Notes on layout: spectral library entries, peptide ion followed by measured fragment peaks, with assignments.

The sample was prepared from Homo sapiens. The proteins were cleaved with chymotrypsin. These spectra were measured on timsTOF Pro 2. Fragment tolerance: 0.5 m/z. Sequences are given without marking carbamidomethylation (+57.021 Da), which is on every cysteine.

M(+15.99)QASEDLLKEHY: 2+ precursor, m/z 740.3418
- [329.16,16] b3-H2O
- [347.17,51] b3
- [448.22,16] y3
- [531.30,22]
- [572.29,18]
- [576.30,86] y4
- [602.81,30] y10++
- [625.87,16]
- [629.30,28]
- [649.82,74] b11++
- [654.68,17]
- [658.34,16]
- [658.83,22]
- [659.33,19]
- [663.33,20]
- [667.44,16]
- [672.34,24] y5-NH3
- [677.33,16]
- [678.26,31] b6
- [690.38,17]
- [699.83,17]
- [699.85,71]
- [703.88,16]
- [708.36,100]
- [708.86,69]
- [709.36,41]
- [709.37,19]
- [717.36,22]
- [722.84,23]
- [723.34,45]
- [731.35,27] p-H2O++
- [731.85,47]
- [732.84,16]
- [802.45,49] y6
- [917.47,73] y7
- [1046.54,16] y8
- [1080.47,16]
- [1133.53,51] y9
- [1204.56,68] y10
- [1205.57,52] y10 isotope
Conf.: 99%

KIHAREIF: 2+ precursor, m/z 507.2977
- [361.27,3] b3-H2O
- [368.25,6]
- [379.28,4] b3
- [386.74,52] y6++
- [387.24,25]
- [387.74,5]
- [402.28,3]
- [410.79,13]
- [411.29,6]
- [424.79,12] b7++
- [425.29,6]
- [433.79,4]
- [443.28,9] y7++
- [443.78,4]
- [490.30,3]
- [494.27,3]
- [498.32,4] p-H2O++
- [498.81,11]
- [499.31,7]
- [499.82,3]
- [564.34,6] y4
- [579.36,4]
- [590.33,3]
- [607.35,6]
- [608.35,3]
- [625.36,4]
- [635.37,39] y5
- [636.37,14] y5 isotope
- [637.38,3]
- [718.41,3] b6-NH3
- [735.44,3] b6
- [755.40,4] y6-NH3
- [772.42,100] y6
- [773.42,39] y6 isotope
- [774.43,10]
- [848.51,3] b7
- [885.50,28] y7
- [886.50,14] y7 isotope
- [887.50,4]
- [895.48,3]
Conf.: 99%